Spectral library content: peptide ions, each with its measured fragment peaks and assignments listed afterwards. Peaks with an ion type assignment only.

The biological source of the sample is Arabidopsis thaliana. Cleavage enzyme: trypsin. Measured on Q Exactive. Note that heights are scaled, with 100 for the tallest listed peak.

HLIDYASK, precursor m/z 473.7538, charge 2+
216.133 <16> = y2-18
223.155 <78> = a2
234.145 <50> = y2
251.149 <86> = b2
305.181 <21> = y3
364.233 <16> = b3
468.243 <48> = y4
479.258 <39> = b4
642.323 <37> = b5
696.353 <100> = y6
713.361 <28> = b6
809.438 <55> = y7
Confidence: 0.99